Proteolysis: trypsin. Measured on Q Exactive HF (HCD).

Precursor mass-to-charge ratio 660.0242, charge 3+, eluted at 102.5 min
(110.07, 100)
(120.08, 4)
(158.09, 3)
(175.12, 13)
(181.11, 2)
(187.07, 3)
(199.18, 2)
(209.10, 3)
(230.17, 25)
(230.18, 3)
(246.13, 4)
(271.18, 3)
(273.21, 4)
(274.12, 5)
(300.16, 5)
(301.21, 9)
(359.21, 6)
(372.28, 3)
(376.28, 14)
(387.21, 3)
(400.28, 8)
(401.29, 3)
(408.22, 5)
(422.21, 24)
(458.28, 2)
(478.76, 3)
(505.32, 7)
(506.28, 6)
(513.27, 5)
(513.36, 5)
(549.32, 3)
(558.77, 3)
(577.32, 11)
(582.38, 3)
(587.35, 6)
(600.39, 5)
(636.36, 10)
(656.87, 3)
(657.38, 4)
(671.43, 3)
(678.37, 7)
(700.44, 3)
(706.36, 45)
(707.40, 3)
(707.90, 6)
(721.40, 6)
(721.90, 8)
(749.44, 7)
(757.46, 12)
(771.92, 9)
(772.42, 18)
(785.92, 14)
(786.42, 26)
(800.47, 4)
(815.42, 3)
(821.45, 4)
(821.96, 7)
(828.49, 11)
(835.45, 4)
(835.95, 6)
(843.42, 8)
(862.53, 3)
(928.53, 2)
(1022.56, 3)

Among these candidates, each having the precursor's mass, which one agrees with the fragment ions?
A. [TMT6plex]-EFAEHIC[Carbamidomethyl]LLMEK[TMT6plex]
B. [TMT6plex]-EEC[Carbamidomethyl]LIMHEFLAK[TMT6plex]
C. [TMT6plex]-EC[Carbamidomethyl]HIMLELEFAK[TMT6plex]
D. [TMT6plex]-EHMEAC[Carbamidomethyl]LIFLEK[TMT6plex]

The peptide is [TMT6plex]-EFAEHIC[Carbamidomethyl]LLMEK[TMT6plex] (A).

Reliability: 99%
Fragment assignments: {"376.28": "y1", "505.32": "y2", "636.36": "y3", "749.44": "y4", "862.53": "y5", "1022.56": "y6", "359.21": "b1", "506.28": "b2", "577.32": "b3", "706.36": "b4", "843.42": "b5", "422.21": "b5²⁺", "478.76": "b6²⁺", "558.77": "b7²⁺", "549.32": "a3", "678.37": "a4", "815.42": "a5", "246.13": "int. IC[Carbamidomethyl]-CO", "274.12": "int. IC[Carbamidomethyl]", "387.21": "int. IC[Carbamidomethyl]L", "110.07": "H immonium", "120.08": "F immonium", "230.17": "tag ion"}
Likely also present: [TMT6plex]-AVLSAEQLRDEEVHAGLGELLR (4+, m/z 659.37): y1 175.12, b2 400.28, y3 401.29, b3 513.36, y5 587.35, b4 600.39, b5 671.43, y6 700.44, y7 757.46, b6 800.47, y8 828.49, b7 928.53